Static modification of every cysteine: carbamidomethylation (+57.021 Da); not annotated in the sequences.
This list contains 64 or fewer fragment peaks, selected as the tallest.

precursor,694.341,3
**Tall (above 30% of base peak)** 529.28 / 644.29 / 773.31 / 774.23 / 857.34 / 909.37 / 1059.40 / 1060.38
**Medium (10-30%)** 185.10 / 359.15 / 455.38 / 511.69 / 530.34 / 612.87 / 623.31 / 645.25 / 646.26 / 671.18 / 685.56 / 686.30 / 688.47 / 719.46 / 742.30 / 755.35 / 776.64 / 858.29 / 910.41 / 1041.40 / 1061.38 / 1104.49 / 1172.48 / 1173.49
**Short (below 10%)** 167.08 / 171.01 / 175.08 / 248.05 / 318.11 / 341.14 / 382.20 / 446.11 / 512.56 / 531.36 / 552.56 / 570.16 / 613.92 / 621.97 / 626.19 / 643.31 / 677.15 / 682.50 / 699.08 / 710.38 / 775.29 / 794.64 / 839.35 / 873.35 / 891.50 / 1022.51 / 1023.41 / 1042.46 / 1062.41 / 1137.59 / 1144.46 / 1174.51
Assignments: 167.08: y1-H2O; 185.10: y1; 341.14: y3-H2O; 359.15: y3; 382.20: b3; 455.38: y8++; 511.69: y9++; 529.28: y5; 570.16: b5; 612.87: y11++; 643.31: a6; 644.29: y6; 645.25: y6 iso1; 646.26: b12-NH3++ or b12-H2O++; 671.18: b6; 688.47: parent-H2O+++; 710.38: b13-H2O++; 719.46: b13++; 742.30: b7; 755.35: y7-H2O; 773.31: y7; 774.23: y7 iso1; 839.35: b8-H2O; 857.34: b8; 858.29: b8 iso1; 891.50: y8-H2O; 909.37: y8; 910.41: y8 iso1; 1022.51: y9; 1041.40: b10-H2O; 1042.46: b10-H2O iso1; 1059.40: b10; 1060.38: b10 iso1; 1137.59: y10; 1172.48: b11; 1173.49: b11 iso1
First choice: R(+10)SQTSTADSDLK(+8)EDGISSR(+10)
Confidence in the match: confident, 99%
Not ruled out: none
Protein match: MAP/microtubule affinity-regulating kinase 3 (MARK3, P27448); Location: 435-453; Species: Homo sapiens; Precursor neutral mass: 2080.001 Da

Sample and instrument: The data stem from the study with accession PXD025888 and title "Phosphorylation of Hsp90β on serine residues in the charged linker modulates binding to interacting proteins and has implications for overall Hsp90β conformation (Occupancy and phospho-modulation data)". Source species: Homo sapiens. Instrument: Orbitrap Fusion. Fragment m/z values are accurate only to about 0.5.